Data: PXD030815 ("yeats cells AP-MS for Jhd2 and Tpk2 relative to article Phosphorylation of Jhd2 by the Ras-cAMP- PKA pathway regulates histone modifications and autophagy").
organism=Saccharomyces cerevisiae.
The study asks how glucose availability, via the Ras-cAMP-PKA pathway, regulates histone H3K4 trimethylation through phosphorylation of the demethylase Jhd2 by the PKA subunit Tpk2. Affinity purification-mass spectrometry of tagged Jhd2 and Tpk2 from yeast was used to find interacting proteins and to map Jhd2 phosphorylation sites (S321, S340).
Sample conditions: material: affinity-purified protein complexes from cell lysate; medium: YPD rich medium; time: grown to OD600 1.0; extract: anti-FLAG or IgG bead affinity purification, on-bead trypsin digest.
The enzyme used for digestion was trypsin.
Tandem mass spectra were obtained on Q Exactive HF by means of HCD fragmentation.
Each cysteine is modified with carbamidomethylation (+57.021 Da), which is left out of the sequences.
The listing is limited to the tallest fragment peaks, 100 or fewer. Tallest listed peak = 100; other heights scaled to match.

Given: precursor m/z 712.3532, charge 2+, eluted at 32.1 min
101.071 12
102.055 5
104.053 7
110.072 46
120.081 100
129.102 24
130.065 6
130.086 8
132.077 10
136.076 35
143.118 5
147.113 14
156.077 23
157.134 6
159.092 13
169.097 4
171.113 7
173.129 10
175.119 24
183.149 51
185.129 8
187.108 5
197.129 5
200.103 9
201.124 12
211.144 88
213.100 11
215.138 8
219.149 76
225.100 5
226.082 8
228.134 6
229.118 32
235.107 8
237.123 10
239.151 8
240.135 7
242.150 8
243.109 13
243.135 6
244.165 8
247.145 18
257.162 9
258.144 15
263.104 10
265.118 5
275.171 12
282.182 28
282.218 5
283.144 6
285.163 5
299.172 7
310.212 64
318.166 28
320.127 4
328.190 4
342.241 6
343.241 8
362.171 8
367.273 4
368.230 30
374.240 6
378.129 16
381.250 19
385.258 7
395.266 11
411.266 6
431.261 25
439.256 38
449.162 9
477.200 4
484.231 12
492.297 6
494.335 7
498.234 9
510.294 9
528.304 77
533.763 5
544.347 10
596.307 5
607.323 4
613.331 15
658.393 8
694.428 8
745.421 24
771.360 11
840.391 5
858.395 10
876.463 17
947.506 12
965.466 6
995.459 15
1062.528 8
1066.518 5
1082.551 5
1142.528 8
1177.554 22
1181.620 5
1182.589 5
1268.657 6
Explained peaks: y1 = 147.113 | y2 = 275.171 | y3 = 374.240 | y4 = 431.261 | y5 = 544.347 | y6 = 658.393 | y7 = 745.421 | y8 = 876.463 | y9 = 947.506 | y10 = 1062.528 | y11 = 1177.554 | b2 = 247.145 | b3 = 362.171 | b4 = 477.200 | y1-H2O = 129.102 | y1-NH3 = 130.086 | y2-H2O = 257.162 | y2-NH3 = 258.144 | a2 = 219.149 | internal FDD = 378.129 | imm Q = 101.071 | imm M = 104.053 | imm F = 120.081
Match: VFDDAMSNLGVQK, probability 0.90
Modified residues: none | Formula: C61H98N16O21S | Monoisotopic mass: 1422.6813 Da | Precursor mass error: +7.4 ppm | Matched intensity: 30% | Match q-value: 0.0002 | From protein: Thiosulfate sulfurtransferase TUM1 (TUM1, Q08686) | Protein positions: 77-89 | Taxon: Saccharomyces cerevisiae